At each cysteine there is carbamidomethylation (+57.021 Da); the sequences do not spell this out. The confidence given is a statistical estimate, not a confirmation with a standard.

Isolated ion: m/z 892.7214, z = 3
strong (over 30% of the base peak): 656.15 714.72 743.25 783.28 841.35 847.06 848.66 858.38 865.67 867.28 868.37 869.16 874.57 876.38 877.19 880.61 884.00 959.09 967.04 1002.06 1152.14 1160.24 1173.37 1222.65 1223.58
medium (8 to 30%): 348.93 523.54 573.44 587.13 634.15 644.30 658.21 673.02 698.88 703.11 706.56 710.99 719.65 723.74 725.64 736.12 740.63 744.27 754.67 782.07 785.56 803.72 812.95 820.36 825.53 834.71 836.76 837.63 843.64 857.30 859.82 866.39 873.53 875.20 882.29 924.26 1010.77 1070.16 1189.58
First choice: N(+0.98)GEDAEEKEAVVEDDSAGSSPNAAAGR
How sure: likely, 70%
Explained peaks: 587.13 is b11^2, 656.15 is y7, 703.11 is y15^2, 743.25 is y8, 744.27 is y8 iso1, 837.63 is y18^2, 857.30 is b8-17, 859.82 is b16^2, 924.26 is b18^2, 1010.77 is b20^2, 1152.14 is b23^2, 1160.24 is y13, 1173.37 is b11

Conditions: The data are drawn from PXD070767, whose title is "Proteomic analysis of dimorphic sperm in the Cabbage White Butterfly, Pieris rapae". The origin of the sample is Pieris rapae rapae. The study characterizes the sperm proteome of the Cabbage White butterfly, comparing fertilizing eupyrene sperm with anucleate apyrene sperm. Sperm morphs were separated by panning from wild-caught adult males, pooled three males per biological replicate (six per morph), and analyzed label-free with technical replicates. Sperm from ejaculatory duct separated by panning in PBS with protease inhibitor, pelleted; tryptic peptides on 50 cm PepMap C18, 240 min gradient, Orbitrap Fusion Lumos DDA positive mode, CID MS2; label-free quantification in Proteome Discoverer 2.4. Enzyme: trypsin. The instrument in this experiment was Orbitrap Fusion Lumos; ions were fragmented by CID. Fragment masses are of low resolution, good to about 0.5 m/z.